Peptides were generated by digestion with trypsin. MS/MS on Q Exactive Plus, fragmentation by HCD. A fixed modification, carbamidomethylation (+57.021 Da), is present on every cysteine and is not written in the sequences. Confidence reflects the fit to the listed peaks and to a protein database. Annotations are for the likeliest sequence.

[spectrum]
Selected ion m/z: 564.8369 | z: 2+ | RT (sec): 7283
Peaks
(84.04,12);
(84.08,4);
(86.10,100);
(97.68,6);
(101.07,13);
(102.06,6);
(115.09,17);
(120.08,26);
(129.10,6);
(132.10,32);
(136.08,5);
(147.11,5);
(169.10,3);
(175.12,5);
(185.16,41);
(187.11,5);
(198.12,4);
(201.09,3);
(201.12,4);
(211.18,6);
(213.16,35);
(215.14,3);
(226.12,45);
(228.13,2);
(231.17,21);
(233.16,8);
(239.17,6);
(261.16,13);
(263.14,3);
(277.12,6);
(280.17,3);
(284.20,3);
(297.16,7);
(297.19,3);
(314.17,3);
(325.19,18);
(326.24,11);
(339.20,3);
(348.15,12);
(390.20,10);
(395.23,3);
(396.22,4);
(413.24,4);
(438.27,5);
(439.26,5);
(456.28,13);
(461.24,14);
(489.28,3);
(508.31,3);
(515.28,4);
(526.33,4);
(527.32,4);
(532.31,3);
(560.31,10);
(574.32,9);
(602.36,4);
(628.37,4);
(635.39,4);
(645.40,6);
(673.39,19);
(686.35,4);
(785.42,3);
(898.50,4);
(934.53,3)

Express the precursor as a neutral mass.
Applying (m/z − 1.00728) × 2 yields 1127.659 Da.

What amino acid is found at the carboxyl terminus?
Leucine or isoleucine, symbol L/I.

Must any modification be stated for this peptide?
No reportable modification.

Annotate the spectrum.
| m/z | ion |
|---|---|
| 84.04 | immonium E-H2O |
| 86.10 | immonium L/I |
| 101.07 | immonium Q |
| 102.06 | immonium E |
| 120.08 | immonium F |
| 132.10 | y1 |
| 169.10 | internal AP |
| 185.16 | a2 |
| 198.12 | internal PQ-CO |
| 201.09 | internal EA |
| 213.16 | b2 |
| 226.12 | internal PQ |
| 228.13 | internal QV |
| 231.17 | y2 |
| 233.16 | internal LF-CO |
| 261.16 | internal LF |
| 277.12 | internal FE |
| 297.16 | internal APQ |
| 325.19 | internal PQV |
| 326.24 | b3 |
| 348.15 | internal FEA |
| 390.20 | internal LFE |
| 396.22 | internal APQV |
| 438.27 | y4-H2O |
| 439.26 | y4-NH3 |
| 456.28 | y4 |
| 461.24 | internal LFEA |
| 527.32 | y5 |
| 602.36 | b5 |
| 645.40 | a6 |
| 673.39 | b6 |
| 785.42 | y7-H2O |
| 898.50 | b8 |

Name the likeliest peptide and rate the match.
LVLFEAPQVI
Confidence: confident, 99%